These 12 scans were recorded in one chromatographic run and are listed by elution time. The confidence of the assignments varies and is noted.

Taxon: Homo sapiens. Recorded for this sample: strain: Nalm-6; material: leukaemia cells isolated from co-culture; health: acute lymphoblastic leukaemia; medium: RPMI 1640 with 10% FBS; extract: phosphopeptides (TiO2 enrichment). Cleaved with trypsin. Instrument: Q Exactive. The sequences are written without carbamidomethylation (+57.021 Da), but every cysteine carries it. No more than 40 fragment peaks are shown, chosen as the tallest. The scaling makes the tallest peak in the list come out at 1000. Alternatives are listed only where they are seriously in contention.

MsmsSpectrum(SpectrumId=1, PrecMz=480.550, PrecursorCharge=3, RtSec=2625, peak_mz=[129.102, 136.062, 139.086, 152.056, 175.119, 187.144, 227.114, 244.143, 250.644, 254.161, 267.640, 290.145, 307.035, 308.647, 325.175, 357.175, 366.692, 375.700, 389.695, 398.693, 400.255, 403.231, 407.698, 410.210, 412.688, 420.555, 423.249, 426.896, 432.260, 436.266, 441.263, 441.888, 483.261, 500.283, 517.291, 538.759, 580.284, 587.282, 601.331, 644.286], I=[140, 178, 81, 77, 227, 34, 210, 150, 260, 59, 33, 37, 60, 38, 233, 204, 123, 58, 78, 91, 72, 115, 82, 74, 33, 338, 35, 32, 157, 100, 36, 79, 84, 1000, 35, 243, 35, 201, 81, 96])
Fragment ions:
175.12 → y1
227.11 → b2-NH3
244.14 → b2
250.64 → y4^2+
254.16 → internal-RP
290.15 → y2
403.23 → y3
483.26 → y4-NH3
500.28 → y4
601.33 → y5
644.29 → b6-H3PO4
Best match: SRPSM[+15.9949]S[+79.9663]PTPLDR
Confidence: 80%
Other possibilities: SRPS[+79.9663]M[+15.9949]SPTPLDR, 20%
These differ only in where the modification sits.
Neutral mass: 1438.628 Da

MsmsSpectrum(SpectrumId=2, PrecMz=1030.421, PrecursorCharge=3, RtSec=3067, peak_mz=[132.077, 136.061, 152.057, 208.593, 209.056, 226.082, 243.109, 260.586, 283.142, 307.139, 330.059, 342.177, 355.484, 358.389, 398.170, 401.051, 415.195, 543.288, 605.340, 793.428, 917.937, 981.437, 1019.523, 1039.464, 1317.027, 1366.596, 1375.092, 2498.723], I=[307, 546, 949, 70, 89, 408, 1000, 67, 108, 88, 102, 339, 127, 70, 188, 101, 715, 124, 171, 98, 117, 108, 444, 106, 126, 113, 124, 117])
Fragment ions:
226.08 → b2-NH3
243.11 → b2
283.14 → internal-PGQ
342.18 → b3
398.17 → y4-NH3
415.20 → y4
543.29 → y5
605.34 → internal-PEIHK
793.43 → y7
981.44 → y18-H3PO4^2+
1019.52 → y9
1375.09 → y25-H3PO4^2+
Best match: NQVEEDAEDS[+79.9663]GEADDEEKPEIHKPGQN
Confidence: 90%
Backbone bonds with an ion: 6 of 26
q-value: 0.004
Neutral mass: 3088.241 Da

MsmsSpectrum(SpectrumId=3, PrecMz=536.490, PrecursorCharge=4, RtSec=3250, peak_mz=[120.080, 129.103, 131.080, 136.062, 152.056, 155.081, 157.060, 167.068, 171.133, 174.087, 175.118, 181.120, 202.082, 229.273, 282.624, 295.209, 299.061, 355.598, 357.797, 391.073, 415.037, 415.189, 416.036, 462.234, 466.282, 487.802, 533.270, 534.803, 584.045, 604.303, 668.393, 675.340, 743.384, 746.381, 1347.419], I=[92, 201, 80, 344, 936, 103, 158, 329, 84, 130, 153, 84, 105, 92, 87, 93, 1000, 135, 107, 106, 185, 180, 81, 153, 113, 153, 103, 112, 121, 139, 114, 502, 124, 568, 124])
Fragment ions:
174.09 → a2
175.12 → y1
202.08 → b2
462.23 → y4
533.27 → y5
604.30 → y6
675.34 → y7
743.38 → y15^2+
746.38 → y8
Best match: NSASMS[+79.9663]PGHPTHLAAAASAER
Confidence: 60%
Other possibilities: NSAS[+79.9663]MSPGHPTHLAAAASAER, 25%
These differ only in where the modification sits.
Neutral mass: 2141.931 Da

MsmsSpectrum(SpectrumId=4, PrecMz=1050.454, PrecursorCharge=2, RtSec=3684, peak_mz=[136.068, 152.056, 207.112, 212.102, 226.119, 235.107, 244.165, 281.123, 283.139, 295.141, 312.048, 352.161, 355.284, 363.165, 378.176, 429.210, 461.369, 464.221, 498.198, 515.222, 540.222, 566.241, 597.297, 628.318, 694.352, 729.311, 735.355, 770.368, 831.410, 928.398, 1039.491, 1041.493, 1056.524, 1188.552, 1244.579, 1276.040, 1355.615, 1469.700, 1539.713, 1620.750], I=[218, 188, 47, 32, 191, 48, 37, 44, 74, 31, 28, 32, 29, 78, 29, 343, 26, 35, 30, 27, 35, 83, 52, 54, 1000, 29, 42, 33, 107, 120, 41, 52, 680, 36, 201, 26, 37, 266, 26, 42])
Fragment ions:
207.11 → a2
226.12 → internal-PQ
235.11 → b2
283.14 → internal-PQG
363.17 → b3
429.21 → y4
464.22 → b4
597.30 → y6
628.32 → internal-PQHPPA
694.35 → y7
735.36 → y14^2+
831.41 → y8
1039.49 → y10-NH3
1056.52 → y10
1244.58 → y12
1355.62 → y13-NH3
1469.70 → y14
Best match: YAQTS[+79.9663]PQGMPQHPPAPQGQ
Confidence: 95%
Backbone bonds with an ion: 10 of 18
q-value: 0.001
Neutral mass: 2098.893 Da

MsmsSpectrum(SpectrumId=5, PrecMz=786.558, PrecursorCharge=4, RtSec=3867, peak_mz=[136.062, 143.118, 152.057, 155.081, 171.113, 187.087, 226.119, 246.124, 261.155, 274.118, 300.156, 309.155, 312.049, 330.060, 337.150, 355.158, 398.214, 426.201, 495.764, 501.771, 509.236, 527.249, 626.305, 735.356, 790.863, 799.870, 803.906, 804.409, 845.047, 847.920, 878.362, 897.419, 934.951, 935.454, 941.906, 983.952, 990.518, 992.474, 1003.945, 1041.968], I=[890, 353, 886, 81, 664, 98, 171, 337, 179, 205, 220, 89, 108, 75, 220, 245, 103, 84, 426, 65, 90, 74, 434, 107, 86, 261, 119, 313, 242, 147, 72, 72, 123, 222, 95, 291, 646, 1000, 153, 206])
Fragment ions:
143.12 → a2
171.11 → b2
226.12 → internal-PGA
261.16 → y2
300.16 → b3
355.16 → internal-AEPG
398.21 → y3
426.20 → internal-PGAEA
495.76 → y9^2+
527.25 → internal-PGAEAT
626.31 → y5
735.36 → y14-H3PO4^2+
799.87 → y15-H3PO4^2+
990.52 → y9
Best match: VAEPGAEATS[+79.9663]S[+79.9663]TGEES[+79.9663]GSEHPPAVPMHNK
Confidence: 15%
Other possibilities: VAEPGAEAT[+79.9663]S[+79.9663]STGEES[+79.9663]GSEHPPAVPMHNK, 10%; VAEPGAEATS[+79.9663]S[+79.9663]TGEESGS[+79.9663]EHPPAVPMHNK, 10%; VAEPGAEAT[+79.9663]SS[+79.9663]TGEES[+79.9663]GSEHPPAVPMHNK, 10%
These differ only in where the modification sits.
Neutral mass: 3142.203 Da

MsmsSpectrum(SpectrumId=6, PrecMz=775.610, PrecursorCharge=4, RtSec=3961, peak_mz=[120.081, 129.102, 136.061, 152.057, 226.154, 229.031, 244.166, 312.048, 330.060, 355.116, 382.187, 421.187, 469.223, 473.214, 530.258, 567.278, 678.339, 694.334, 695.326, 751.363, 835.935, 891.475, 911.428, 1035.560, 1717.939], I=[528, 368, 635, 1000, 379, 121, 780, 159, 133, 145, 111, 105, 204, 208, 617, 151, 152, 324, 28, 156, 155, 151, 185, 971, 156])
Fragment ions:
120.08 → immonium F
129.10 → y1-H2O
226.15 → y2-H2O
244.17 → y2
382.19 → b3
421.19 → b7^2+
469.22 → b4
694.33 → b6
835.94 → y15-H3PO4^2+
1035.56 → y9
Best match: MIHSPQM[+15.9949]SQFQSLTHQS[+79.9663]PPQQNVQPK
Confidence: 70%
Other possibilities: MIHSPQM[+15.9949]SQFQS[+79.9663]LTHQSPPQQNVQPK, 10%; MIHSPQM[+15.9949]SQFQSLT[+79.9663]HQSPPQQNVQPK, 5%
These differ only in where the modification sits.
Neutral mass: 3098.411 Da

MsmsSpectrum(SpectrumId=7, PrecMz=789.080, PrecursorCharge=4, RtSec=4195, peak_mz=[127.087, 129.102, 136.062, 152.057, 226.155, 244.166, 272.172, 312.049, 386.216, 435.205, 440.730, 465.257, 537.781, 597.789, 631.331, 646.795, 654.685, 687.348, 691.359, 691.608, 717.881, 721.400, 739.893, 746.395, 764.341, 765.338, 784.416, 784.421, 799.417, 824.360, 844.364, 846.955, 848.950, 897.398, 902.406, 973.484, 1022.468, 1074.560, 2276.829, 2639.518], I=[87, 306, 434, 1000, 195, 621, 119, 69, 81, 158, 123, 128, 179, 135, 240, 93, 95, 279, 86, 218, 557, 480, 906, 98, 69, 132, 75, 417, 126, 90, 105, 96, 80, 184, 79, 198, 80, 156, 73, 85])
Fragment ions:
127.09 → a2
129.10 → y1-H2O
226.16 → y2-H2O
244.17 → y2
465.26 → b5
631.33 → b7-H3PO4
721.40 → y13^2+
784.42 → y15-H3PO4^2+
799.42 → b9-H3PO4
848.95 → y16-H3PO4^2+
897.40 → b9
Best match: GPGPRPS[+79.9663]PAS[+79.9663]S[+79.9663]QEGS[+79.9663]PQLQHHSSGILPK
Confidence: 80%
Neutral mass: 3152.291 Da

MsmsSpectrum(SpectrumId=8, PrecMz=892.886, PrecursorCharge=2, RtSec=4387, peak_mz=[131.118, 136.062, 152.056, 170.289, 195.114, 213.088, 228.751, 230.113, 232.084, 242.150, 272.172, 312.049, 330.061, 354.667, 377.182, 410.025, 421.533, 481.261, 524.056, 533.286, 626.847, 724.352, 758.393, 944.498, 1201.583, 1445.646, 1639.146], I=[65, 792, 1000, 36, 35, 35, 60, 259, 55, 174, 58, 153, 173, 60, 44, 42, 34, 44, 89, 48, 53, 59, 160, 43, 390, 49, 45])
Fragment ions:
213.09 → y2-NH3
230.11 → y2
242.15 → b2
377.18 → y3
533.29 → y4
758.39 → y6
1201.58 → y10-H3PO4
1445.65 → y12-H3PO4
Best match: LQEDPNYS[+79.9663]PQRFPN
Confidence: 90%
Backbone bonds with an ion: 5 of 13
Neutral mass: 1783.757 Da

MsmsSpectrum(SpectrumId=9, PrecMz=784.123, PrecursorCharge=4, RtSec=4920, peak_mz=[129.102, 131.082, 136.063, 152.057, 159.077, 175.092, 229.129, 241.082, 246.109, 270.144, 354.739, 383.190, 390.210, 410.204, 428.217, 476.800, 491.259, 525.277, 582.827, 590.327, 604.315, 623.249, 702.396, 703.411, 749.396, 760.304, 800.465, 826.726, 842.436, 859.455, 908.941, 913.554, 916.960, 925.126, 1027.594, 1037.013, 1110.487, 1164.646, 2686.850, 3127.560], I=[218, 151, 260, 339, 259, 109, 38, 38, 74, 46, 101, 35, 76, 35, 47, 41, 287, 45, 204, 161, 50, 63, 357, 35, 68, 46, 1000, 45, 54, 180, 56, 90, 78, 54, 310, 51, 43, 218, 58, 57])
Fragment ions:
131.08 → a2
159.08 → b2
246.11 → b3
390.21 → y3
428.22 → b5-H2O
491.26 → y4
582.83 → y10^2+
590.33 → y5
702.40 → y13-H3PO4^2+
703.41 → y6
800.47 → y7
859.46 → y16-H3PO4^2+
913.55 → y8
916.96 → y17-H3PO4^2+
1027.59 → y9
1164.65 → y10
Best match: TGSSLLKEEEEDGQEGS[+79.9663]IHNLPLVTSQR
Confidence: 90%
Backbone bonds with an ion: 10 of 27
Neutral mass: 3132.463 Da

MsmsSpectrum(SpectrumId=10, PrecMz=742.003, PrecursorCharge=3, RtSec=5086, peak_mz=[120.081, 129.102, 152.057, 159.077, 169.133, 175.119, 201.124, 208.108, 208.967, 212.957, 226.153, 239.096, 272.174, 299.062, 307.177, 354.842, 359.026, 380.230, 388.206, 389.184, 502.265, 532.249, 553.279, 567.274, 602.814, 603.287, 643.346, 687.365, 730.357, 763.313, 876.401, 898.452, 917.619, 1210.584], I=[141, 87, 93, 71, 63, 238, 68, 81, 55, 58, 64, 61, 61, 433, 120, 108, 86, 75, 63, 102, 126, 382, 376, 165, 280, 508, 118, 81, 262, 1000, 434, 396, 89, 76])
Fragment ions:
159.08 → internal-AS
175.12 → y1
389.18 → internal-PYQ
502.27 → b4
532.25 → y5
603.29 → y6
730.36 → b6
763.31 → y7
876.40 → y8
898.45 → b8
Best match: IPYQPMPASS[+79.9663]PVICAGGQDR
Confidence: 70%
Other possibilities: IPYQPMPAS[+79.9663]SPVICAGGQDR, 15%
These differ only in where the modification sits.
Neutral mass: 2222.987 Da

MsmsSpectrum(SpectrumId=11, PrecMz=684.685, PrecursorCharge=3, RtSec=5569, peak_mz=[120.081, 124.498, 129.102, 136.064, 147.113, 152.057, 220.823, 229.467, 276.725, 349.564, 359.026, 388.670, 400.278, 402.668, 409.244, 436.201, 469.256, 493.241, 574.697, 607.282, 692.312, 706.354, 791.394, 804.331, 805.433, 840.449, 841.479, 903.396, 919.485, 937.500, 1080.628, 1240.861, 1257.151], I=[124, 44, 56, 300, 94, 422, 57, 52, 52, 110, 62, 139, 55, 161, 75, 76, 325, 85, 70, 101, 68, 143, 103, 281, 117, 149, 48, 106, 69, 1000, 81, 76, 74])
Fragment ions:
129.10 → y1-H2O
147.11 → y1
409.24 → y3
469.26 → y9^2+
493.24 → b6-H3PO4
607.28 → b7-H3PO4
706.35 → b8-H3PO4
804.33 → b8
840.45 → y8
903.40 → b9
919.49 → y9-H2O
937.50 → y9
Best match: PAS[+79.9663]PASNVVVLPSGSTVYVK
Confidence: 75%
Other possibilities: PASPAS[+79.9663]NVVVLPSGSTVYVK, 15%
These differ only in where the modification sits.
Neutral mass: 2051.033 Da

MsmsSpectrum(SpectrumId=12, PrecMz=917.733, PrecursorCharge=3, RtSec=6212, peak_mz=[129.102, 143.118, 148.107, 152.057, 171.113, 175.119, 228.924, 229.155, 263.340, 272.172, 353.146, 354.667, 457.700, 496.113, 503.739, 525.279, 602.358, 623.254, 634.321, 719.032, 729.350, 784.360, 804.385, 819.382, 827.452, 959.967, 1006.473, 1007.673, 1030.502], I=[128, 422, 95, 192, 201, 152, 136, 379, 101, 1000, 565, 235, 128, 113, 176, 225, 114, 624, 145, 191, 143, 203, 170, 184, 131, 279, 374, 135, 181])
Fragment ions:
143.12 → a2
171.11 → b2
175.12 → y1
272.17 → y2
503.74 → y9^2+
525.28 → y5-H3PO4
623.25 → y5
819.38 → y16-H3PO4^2+
959.97 → y19-H3PO4^2+
1006.47 → y9
Best match: GLNPDGT[+79.9663]PALSTLGGFS[+79.9663]PASKPSS[+79.9663]PR
Confidence: 55%
Other possibilities: GLNPDGT[+79.9663]PALST[+79.9663]LGGFSPASKPSS[+79.9663]PR, 15%; GLNPDGT[+79.9663]PALS[+79.9663]TLGGFSPASKPSS[+79.9663]PR, 10%
These differ only in where the modification sits.
Neutral mass: 2750.177 Da